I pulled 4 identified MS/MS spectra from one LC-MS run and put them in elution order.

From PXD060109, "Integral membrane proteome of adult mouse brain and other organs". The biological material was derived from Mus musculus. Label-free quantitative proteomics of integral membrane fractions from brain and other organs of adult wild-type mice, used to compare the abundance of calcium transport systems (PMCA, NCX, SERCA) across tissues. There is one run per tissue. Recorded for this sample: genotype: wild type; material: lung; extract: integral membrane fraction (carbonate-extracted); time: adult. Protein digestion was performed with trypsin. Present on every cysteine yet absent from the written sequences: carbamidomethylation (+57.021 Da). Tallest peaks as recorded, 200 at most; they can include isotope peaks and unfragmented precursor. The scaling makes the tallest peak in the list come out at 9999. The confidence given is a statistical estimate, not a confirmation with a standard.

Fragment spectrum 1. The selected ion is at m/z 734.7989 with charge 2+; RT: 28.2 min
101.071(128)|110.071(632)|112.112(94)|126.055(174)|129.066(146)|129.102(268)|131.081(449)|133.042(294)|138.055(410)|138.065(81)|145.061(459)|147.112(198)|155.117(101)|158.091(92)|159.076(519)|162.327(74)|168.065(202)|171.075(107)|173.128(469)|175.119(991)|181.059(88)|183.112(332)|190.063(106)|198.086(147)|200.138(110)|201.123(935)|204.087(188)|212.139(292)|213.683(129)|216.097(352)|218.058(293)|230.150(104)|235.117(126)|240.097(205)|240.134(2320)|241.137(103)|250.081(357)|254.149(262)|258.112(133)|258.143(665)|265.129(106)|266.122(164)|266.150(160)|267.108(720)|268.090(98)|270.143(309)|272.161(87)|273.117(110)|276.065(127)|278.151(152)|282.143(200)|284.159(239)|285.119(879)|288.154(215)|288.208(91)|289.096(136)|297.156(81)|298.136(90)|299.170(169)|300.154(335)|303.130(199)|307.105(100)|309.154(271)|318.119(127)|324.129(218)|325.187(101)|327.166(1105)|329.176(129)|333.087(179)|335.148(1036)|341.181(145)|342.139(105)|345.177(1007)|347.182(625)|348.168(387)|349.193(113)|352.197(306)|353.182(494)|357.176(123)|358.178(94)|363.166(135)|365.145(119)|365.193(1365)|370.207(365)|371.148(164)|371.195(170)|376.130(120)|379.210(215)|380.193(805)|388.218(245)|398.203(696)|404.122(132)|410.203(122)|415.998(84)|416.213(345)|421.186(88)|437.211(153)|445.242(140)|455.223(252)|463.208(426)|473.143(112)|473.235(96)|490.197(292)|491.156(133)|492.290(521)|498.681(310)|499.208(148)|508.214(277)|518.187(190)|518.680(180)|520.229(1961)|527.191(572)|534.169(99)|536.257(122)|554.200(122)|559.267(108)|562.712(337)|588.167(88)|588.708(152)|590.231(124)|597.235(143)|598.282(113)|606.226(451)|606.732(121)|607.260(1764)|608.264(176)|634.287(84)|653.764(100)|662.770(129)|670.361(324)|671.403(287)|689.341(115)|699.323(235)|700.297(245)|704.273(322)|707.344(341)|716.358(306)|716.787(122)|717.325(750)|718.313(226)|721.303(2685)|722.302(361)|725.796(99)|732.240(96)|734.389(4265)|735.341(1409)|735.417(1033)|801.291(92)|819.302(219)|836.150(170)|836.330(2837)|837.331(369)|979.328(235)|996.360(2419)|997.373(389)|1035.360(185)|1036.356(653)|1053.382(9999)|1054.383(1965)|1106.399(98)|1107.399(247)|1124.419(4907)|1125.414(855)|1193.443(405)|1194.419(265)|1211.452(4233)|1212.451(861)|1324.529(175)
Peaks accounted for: imm. Q 101.07 | internal-AG 129.07 | internal-SA-CO 131.08 | imm. C(cam) 133.04 | b2 145.06 | y1-NH3 158.09 | internal-SA 159.08 | internal-SL-CO 173.13 | y1 175.12 | internal-SL-H2O 183.11 | internal-GC-CO 190.06 | internal-SAG-H2O 198.09 | internal-SL 201.12 | internal-SAG 216.10 | internal-GC 218.06 | a3 230.15 | b3-H2O 240.13 | b3-H2O 13C 241.14 | internal-LSA-H2O 254.15 | b3 258.14 | internal-SLS-H2O 270.14 | internal-LSA 272.16 | internal-SGQ 273.12 | internal-CD 276.07 | internal-SLS 288.15 | internal-QC 289.10 | y2-NH3 318.12 | b4-H2O 327.17 | internal-GCD 333.09 | y2 335.15 | b4 345.18 | internal-SAGC 376.13 | a5 388.22 | b5-H2O 398.20 | internal-AGCD 404.12 | b5 416.21 | a6 445.24 | b6-H2O 455.22 | y3 463.21 | b6 473.24 | y8++ 498.68 | y9-H2O++ 518.19 | y9-NH3++ 518.68 | y4 520.23 | y9++ 527.19 | y10-NH3++ 554.20 | y10++ 562.71 | y5-NH3 590.23 | y11++ 606.23 | y11++ 13C 606.73 | y5 607.26 | y5 13C 608.26 | y12-H2O++ 653.76 | y12++ 662.77 | y6-NH3 704.27 | y6 721.30 | y6 13C 722.30 | p-H2O++ 725.80 | y7-NH3 819.30 | y7 836.33 | y7 13C 837.33 | y8-NH3 979.33 | y8 996.36 | y9-H2O 1035.36 | y9-NH3 1036.36 | y9 1053.38 | y9 13C 1054.38 | y10-H2O 1106.40 | y10-NH3 1107.40 | y10 1124.42 | y10 13C 1125.41 | y11-H2O 1193.44 | y11-NH3 1194.42 | y11 1211.45 | y11 13C 1212.45 | y12 1324.53
Call: GSLSAGCDNSGQCR [firm, 99%]
Elemental formula: C53H89N21O24S2
Protein match: Laminin subunit gamma-2 (Lamc2, Q61092)
Species: Mus musculus
Measured neutral mass: 1467.583 Da

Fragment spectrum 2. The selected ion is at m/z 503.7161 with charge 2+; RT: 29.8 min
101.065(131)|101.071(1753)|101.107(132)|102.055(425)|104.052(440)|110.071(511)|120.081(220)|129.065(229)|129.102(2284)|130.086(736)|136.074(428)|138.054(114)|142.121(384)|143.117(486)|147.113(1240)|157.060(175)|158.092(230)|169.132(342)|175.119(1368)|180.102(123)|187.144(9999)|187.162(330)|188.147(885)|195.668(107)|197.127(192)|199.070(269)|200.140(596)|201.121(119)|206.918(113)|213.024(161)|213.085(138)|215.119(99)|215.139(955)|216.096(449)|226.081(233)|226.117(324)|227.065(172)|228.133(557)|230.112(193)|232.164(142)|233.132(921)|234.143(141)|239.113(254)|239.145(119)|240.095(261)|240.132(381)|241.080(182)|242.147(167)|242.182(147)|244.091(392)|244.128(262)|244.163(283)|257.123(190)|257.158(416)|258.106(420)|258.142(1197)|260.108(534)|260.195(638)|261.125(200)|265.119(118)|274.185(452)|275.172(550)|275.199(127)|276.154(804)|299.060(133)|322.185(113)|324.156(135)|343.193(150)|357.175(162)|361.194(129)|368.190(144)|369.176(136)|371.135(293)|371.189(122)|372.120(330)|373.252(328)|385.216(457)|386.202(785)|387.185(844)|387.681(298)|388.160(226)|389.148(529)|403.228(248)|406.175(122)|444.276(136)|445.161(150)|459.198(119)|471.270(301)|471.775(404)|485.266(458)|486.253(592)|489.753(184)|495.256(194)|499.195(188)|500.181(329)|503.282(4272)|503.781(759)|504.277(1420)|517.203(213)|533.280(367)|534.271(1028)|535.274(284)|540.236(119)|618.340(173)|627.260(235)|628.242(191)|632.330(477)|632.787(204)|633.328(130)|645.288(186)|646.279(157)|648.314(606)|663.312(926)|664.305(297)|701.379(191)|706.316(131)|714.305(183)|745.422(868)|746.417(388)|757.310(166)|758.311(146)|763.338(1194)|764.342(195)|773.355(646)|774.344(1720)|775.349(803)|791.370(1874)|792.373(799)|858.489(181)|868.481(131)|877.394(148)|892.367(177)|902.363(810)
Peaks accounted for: imm. E 102.06 | y1-NH3 158.09 | y1 175.12 | a2 216.10 | b2-H2O 226.08 | b2-NH3 227.07 | b2 244.09 | y2-NH3 257.16 | y2 274.19 | y3 373.25 | y4 533.28 | y5 648.31 | y6 763.34 | y6 13C 764.34 | y7 892.37
Call: NEDDCVVR [good, 90%]
Elemental formula: C38H63N13O17S
Measured neutral mass: 1005.418 Da

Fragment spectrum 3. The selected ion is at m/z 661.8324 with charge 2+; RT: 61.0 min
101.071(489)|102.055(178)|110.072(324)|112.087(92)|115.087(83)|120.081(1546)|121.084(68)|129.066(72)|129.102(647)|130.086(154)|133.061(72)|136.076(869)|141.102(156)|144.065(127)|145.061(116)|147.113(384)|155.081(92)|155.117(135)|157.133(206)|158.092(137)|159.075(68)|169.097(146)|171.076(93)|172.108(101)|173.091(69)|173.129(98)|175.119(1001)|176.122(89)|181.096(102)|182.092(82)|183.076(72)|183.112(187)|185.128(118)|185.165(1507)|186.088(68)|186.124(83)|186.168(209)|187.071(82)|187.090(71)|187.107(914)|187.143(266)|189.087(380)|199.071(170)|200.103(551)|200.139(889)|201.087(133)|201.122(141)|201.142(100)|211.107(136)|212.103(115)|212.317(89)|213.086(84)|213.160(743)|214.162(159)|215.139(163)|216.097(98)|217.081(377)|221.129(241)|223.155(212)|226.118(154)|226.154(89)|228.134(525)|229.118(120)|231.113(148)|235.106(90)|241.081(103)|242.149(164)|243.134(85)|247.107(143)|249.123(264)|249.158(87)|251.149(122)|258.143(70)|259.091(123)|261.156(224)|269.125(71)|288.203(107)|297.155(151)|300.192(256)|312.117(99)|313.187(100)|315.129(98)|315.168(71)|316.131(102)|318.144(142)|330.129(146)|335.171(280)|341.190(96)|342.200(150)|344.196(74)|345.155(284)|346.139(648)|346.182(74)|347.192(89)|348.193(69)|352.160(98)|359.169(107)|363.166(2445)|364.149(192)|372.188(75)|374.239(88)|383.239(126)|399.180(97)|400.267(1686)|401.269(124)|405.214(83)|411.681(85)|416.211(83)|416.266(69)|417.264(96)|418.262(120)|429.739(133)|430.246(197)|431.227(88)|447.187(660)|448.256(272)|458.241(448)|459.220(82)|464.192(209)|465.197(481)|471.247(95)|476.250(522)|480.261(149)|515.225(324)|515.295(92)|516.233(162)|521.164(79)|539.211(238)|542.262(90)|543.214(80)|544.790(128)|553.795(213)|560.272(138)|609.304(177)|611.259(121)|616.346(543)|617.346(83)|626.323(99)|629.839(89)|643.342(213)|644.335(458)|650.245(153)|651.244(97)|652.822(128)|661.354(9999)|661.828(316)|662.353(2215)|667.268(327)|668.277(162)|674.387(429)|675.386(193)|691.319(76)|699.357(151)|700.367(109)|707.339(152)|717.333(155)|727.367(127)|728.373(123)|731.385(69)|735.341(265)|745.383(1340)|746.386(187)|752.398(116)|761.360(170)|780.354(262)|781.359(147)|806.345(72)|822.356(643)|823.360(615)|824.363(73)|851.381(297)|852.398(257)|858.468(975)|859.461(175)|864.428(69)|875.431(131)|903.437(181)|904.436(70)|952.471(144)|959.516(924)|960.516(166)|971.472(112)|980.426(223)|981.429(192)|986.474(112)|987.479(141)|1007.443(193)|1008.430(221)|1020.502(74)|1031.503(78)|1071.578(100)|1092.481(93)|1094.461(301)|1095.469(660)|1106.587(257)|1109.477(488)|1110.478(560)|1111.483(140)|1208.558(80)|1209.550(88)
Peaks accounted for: imm. E 102.06 | imm. R-NH3 112.09 | imm. F 120.08 | imm. F 13C 121.08 | y1-NH3 158.09 | y1 175.12 | y1 13C 176.12 | a2 189.09 | b2-H2O 199.07 | b2 217.08 | b3-H2O 346.14 | b3 364.15 | y3-NH3 383.24 | y3 400.27 | y3 13C 401.27 | y7++ 429.74 | b4-H2O 447.19 | b4 465.20 | y8++ 480.26 | y4 515.30 | y9-H2O++ 544.79 | y9++ 553.80 | b5-H2O 560.27 | y5 616.35 | y5 13C 617.35 | p-H2O++ 652.82 | y6-H2O 727.37 | y6 745.38 | y6 13C 746.39 | y7 858.47 | y8 959.52 | y8 13C 960.52 | y9 1106.59
Call: DTFTIETDPKR [firm, 99%]
Elemental formula: C57H91N15O21
Protein match: Cadherin-5 (Cdh5, P55284)
Species: Mus musculus
Measured neutral mass: 1321.650 Da

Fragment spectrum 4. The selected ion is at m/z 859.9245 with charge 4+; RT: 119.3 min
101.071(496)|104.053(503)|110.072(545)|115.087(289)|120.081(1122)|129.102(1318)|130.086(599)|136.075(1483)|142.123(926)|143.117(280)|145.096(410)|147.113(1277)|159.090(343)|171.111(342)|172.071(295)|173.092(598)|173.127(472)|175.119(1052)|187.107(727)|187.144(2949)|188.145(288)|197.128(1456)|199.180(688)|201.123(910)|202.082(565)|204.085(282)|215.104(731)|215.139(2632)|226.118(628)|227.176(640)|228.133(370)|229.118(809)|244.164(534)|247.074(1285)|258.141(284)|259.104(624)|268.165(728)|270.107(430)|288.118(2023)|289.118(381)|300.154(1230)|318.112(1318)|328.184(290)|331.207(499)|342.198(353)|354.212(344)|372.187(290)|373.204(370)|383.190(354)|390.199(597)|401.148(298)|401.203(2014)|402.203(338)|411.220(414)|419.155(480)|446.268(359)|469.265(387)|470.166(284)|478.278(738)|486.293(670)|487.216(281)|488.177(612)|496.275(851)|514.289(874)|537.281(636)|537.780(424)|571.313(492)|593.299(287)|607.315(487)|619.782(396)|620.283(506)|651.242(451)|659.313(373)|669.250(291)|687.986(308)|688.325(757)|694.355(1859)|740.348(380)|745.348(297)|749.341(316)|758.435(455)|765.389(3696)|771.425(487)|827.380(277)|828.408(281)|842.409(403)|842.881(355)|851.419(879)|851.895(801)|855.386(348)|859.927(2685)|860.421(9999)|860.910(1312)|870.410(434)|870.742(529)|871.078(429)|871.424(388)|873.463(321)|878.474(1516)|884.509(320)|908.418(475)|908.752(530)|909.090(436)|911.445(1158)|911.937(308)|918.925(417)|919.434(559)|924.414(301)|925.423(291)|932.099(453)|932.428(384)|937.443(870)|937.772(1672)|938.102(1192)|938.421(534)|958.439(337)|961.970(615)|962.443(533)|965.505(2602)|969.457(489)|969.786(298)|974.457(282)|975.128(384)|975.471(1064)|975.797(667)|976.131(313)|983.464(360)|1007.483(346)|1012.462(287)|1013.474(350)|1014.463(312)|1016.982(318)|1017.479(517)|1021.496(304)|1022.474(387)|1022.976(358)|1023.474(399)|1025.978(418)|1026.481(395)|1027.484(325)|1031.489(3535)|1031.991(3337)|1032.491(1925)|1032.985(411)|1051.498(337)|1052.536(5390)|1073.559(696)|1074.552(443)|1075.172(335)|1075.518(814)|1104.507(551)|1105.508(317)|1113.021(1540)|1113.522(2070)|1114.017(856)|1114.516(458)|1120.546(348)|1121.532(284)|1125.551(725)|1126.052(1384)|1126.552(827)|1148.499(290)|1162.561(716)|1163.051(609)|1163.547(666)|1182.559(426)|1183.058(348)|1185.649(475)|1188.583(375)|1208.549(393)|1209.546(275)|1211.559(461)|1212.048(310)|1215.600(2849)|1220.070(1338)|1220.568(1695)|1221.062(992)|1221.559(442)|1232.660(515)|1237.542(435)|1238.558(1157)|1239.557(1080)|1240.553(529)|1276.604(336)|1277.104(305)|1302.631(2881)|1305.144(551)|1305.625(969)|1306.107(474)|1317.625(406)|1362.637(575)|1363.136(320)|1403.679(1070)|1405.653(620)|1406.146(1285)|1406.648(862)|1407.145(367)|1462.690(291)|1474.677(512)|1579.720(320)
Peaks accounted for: imm. Q 101.07 | imm. F 120.08 | y1-H2O 129.10 | y1-NH3 130.09 | imm. Y 136.08 | y1 147.11 | a2 187.14 | a2 13C 188.15 | b2-H2O 197.13 | b2 215.14 | y2-H2O 258.14 | internal-SNG 259.10 | b3-H2O 268.17 | internal-TAD-H2O 270.11 | internal-TAD 288.12 | internal-TAD 13C 289.12 | internal-ADL 300.15 | internal-IDV 328.18 | internal-PQK 354.21 | y3-H2O 372.19 | b4-H2O 383.19 | y3 390.20 | b4 401.20 | b4 13C 402.20 | a5 486.29 | b5-H2O 496.28 | b5 514.29 | y9++ 537.28 | y9++ 13C 537.78 | y11++ 659.31 | y17+++ 687.99 | internal-PQKEFD 745.35 | y21+++ 851.42 | p++++ 859.93 | y22+++ 870.41 | y22+++ 13C 870.74 | y22+++ 13C2 871.08 | y7 873.46 | y23+++ 908.42 | y23+++ 13C 908.75 | y23+++ 13C2 909.09 | y15++ 918.93 | y15++ 13C 919.43 | y24+++ 937.44 | y24+++ 13C 937.77 | y24+++ 13C2 938.10 | y16-NH3++ 974.46 | y25+++ 975.13 | b26+++ 983.46 | y17-H2O++ 1022.47 | y17-H2O++ 13C 1022.98 | y17-H2O++ 13C2 1023.47 | y17++ 1031.49 | y17++ 13C 1031.99 | y17++ 13C2 1032.49 | y17++ 13C3 1032.99 | y9 1073.56 | y18-NH3++ 1104.51 | y18++ 1113.02 | y18++ 13C 1113.52 | y18++ 13C2 1114.02 | y18++ 13C3 1114.52 | y19++ 1162.56 | b21++ 1182.56 | b21++ 13C 1183.06 | y10 1188.58 | y20-NH3++ 1211.56 | y20++ 1220.07 | y20++ 13C 1220.57 | y20++ 13C2 1221.06 | y20++ 13C3 1221.56 | y21++ 1276.60 | y21++ 13C 1277.10 | y11 1317.63 | y24++ 1405.65 | y24++ 13C 1406.15 | y24++ 13C2 1406.65 | y24++ 13C3 1407.15 | y13 1579.72
Call: ITADLLSNGIDVYPQKEFDEDAEDRLVNEK [firm, 99%]
Elemental formula: C149H234N38O55
Protein match: Septin-9 (Septin9, Q80UG5)
Species: Mus musculus
Measured neutral mass: 3435.669 Da
Likely interfering peptide: MDATSYSSIASEFGVR, charge 2, m/z 860.90; its peaks: y1 175.12 | b2 247.07 | b3 318.11 | y3 331.21 | y4 478.28 | y5 607.32 | b6 669.25 | y6 694.36 | y7 765.39 | y8 878.47 | y9 965.51 | y10 1052.54 | y11 1215.60 | y12 1302.63 | y13 1403.68